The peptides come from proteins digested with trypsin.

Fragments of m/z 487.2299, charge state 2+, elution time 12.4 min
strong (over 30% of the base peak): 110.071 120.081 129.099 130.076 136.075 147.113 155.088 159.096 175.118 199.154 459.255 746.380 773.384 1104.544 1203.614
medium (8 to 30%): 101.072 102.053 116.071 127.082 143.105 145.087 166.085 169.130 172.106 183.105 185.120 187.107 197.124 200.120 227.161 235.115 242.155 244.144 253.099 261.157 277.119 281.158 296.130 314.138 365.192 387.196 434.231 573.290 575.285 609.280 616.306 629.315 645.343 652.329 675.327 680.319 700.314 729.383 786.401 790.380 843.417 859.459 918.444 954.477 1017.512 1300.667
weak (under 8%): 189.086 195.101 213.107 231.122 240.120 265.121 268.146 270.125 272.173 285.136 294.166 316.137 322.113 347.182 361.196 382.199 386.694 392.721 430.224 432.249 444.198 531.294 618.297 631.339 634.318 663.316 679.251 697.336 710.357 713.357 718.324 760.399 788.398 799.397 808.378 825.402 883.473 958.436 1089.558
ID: NLHPM[+15.9949]AQF
Confidence: outside chance
Peaks accounted for: imm(H) = 110.07, imm(F) = 120.08, imm(Q) = 101.07, y1 = 166.09, b3 = 365.19, b6 = 680.32, b5 = 609.28, y2-NH3 = 277.12, b7 = 808.38, b3-H2O = 347.18